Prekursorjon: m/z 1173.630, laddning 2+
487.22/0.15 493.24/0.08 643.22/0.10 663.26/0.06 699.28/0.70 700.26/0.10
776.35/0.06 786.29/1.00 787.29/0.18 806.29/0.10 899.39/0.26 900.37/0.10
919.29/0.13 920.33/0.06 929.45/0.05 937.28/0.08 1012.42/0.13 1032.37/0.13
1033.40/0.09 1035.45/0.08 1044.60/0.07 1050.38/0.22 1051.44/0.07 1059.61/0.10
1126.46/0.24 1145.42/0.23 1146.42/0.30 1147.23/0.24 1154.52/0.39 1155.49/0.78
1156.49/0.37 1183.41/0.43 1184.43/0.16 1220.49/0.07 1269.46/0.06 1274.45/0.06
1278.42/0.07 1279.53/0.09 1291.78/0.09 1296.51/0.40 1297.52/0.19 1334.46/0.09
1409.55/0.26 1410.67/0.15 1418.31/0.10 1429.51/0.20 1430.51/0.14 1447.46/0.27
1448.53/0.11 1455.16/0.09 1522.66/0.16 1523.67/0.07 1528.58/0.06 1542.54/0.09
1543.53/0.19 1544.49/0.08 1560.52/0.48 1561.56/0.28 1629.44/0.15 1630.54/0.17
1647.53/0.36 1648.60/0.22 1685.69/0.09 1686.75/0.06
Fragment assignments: 487.22 [y_4], 699.28 [y_6], 786.29 [y_7], 899.39 [y_8], 1012.42 [y_9], 1126.46 [y_10], 1183.41 [y_11], 1296.51 [y_12], 1409.55 [y_13], 1522.66 [y_14], 1685.69 [y_15], 937.28 [b_7], 1050.38 [b_8], 1220.49 [b_10], 1334.46 [b_11], 1447.46 [b_12], 1560.52 [b_13], 1647.53 [b_14], 1278.42 [y_12-H2O], 1279.53 [y_12-NH3], 643.22 [b_5-H2O], 806.29 [b_6-H2O], 919.29 [b_7-H2O], 1032.37 [b_8-H2O], 1145.42 [b_9-H2O], 1146.42 [b_9-NH3], 1429.51 [b_12-H2O], 1542.54 [b_13-H2O], 1543.53 [b_13-NH3], 1630.54 [b_14-NH3], 700.26 [y_6 iso1], 787.29 [y_7 iso1], 900.37 [y_8 iso1], 1051.44 [b_8 iso1], 1147.23 [b_9-NH3 iso1], 1184.43 [y_11 iso1], 1297.52 [y_12 iso1], 1410.67 [y_13 iso1], 1448.53 [b_12 iso1], 1523.67 [y_14 iso1], 1544.49 [b_13-NH3 iso1], 1561.56 [b_13 iso1], 1648.60 [b_14 iso1], 1686.75 [y_15 iso1]
Ranking:
1. EQQQFYLLLGNLLSPDNVVR (confident, 99%)
Modifications: none
Molecular formula: C106H168N28O32
Monoisotopic mass: 2345.2379 Da
Share of listed intensity explained: 76%
Bonds covered: 11 of 19
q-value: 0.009
Source protein: Importin-5 (IPO5, O00410)
Residues: 7-26
Protein's organism: Homo sapiens
Precursor neutral mass: 2345.245 Da
Specificity: one end was not made by the enzyme
Order not shown by the fragments: E1-F5, P15-D16, N17-R20

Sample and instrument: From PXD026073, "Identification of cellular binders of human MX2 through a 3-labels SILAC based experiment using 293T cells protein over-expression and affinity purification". Biological source: Homo sapiens. Sample details: strain: 293T; material: cell lysate; extract: streptavidin affinity purification. Digestion: trypsin. Mass spectrometer used: LTQ Orbitrap Velos. The fragment scans are low resolution (about ±0.5 m/z).